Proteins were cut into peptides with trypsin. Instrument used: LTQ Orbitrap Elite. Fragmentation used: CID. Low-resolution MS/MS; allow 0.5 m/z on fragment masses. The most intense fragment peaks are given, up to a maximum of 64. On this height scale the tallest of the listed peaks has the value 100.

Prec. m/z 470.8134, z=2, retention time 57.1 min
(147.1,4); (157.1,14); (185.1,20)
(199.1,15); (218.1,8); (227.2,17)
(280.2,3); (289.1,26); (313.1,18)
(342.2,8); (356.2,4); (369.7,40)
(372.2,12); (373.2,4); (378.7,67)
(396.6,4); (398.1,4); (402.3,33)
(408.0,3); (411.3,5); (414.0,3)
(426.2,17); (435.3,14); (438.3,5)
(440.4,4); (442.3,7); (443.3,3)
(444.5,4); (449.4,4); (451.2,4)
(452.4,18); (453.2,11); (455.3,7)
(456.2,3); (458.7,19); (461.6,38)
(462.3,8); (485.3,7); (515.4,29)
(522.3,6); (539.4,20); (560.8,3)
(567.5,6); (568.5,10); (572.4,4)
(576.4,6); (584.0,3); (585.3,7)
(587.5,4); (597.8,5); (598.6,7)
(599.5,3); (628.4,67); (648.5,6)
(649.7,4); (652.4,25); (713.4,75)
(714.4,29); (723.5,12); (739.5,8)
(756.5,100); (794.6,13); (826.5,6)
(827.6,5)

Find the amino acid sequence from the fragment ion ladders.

The precursor, m/z 470.8134 with charge state 2+, has neutral mass 939.612 Da.

y ions in order from the C-terminus, measured from water plus a proton (19.018):
y1 147.1: +128.1 = K/Q
y2 218.1: +71.0 = A
y3 289.1: +71.0 = A
y4 402.3: +113.2 = L/I
y5 515.4: +113.1 = L/I
y6 628.4: +113.0 = L/I
y7 756.5: +128.1 = K/Q
Between the last y ion and the whole peptide (MH+): 184.1 = possibly A + L/I, or P + S

b ladder, read from the N-terminal end, beginning with a proton (1.007):
b2 185.1: +184.1 = possibly A + L/I, or P + S
b3 313.1: +128.0 = K/Q
b4 426.2: +113.1 = L/I
b5 539.4: +113.2 = L/I
b6 652.4: +113.0 = L/I
b7 723.5: +71.1 = A
b8 794.6: +71.1 = A
Mass difference, last b ion to MH+ minus H2O: 128.0 = K/Q

From these steps alone: <gap 184.1>(K/Q)LLLAA(K/Q). Read L as L or I.

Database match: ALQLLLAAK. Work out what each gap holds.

184.1 = AL (calculated 184.121)
Peptide mass: 939.612 Da (calculated).

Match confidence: confident
Marked peaks:
m/z 147.1: y1
m/z 157.1: a2
m/z 185.1: b2
m/z 218.1: y2
m/z 289.1: y3
m/z 313.1: b3
m/z 378.7: y7 2+
m/z 402.3: y4
m/z 426.2: b4
m/z 435.3: y8 2+
m/z 461.6: prec-H2O 2+
m/z 515.4: y5
m/z 522.3: b5-NH3
m/z 539.4: b5
m/z 628.4: y6
m/z 652.4: b6
m/z 723.5: b7
m/z 739.5: y7-NH3
m/z 756.5: y7
m/z 794.6: b8